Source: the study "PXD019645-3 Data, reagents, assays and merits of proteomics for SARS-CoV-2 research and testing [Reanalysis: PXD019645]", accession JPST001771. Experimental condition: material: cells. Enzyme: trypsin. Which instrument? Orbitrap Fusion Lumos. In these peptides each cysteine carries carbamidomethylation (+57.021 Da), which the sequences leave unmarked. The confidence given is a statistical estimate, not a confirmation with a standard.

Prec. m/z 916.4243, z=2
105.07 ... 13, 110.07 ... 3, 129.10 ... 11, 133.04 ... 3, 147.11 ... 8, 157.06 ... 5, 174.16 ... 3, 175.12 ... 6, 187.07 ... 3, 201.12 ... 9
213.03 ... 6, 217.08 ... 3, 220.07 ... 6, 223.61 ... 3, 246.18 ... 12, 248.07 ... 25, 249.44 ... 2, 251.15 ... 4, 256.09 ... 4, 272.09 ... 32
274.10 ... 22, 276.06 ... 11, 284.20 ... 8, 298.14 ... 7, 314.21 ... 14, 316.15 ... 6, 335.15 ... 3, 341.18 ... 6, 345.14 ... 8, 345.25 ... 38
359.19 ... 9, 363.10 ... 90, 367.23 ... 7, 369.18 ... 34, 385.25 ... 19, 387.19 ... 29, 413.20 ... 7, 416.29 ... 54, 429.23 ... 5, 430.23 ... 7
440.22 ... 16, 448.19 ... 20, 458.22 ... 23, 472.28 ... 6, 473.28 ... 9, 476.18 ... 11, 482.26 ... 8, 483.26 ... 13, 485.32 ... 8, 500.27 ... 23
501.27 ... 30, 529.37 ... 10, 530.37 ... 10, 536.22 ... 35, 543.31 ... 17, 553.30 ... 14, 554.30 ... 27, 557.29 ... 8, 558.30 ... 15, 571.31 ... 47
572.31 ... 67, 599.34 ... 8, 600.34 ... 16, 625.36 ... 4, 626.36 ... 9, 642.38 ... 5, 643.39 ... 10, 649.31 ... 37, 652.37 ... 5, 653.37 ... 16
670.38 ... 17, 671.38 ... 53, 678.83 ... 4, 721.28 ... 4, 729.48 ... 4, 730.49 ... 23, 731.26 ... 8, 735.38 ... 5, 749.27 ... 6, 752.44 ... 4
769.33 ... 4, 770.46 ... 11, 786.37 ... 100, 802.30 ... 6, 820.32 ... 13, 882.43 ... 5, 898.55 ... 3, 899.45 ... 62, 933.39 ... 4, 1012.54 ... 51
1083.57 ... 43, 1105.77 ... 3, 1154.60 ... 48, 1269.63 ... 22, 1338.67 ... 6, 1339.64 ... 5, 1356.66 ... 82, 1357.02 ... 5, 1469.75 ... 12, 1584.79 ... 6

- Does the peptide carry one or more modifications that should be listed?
  No, none to report.

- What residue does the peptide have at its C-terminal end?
  Arginine, i.e. R.

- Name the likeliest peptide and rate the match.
  SCDISDAALLHLSNCR [high]

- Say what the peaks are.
  110.07: immonium H; 133.04: immonium C(cam); 175.12: y1; 187.07: internal DA; 201.12: internal IS; 220.07: a2; 248.07: b2; 251.15: internal LH; 256.09: internal SDA-H2O; 274.10: internal SDA; 276.06: internal CD; 298.14: internal DIS-H2O; 316.15: internal DIS; 335.15: y2; 345.14: internal SDAA; 363.10: b3; 387.19: internal ISDA; 448.19: a4; 476.18: b4; 536.22: y4; 649.31: y5; 678.83: y12++; 721.28: a7; 731.26: b7-H2O; 735.38: y13++; 749.27: b7; 769.33: y6-NH3; 786.37: y6; 802.30: b8-H2O; 820.32: b8; 882.43: y7-NH3; 899.45: y7; 933.39: b9; 1012.54: y8; 1083.57: y9; 1154.60: y10; 1269.63: y11; 1339.64: y12-NH3; 1356.66: y12; 1469.75: y13; 1584.79: y14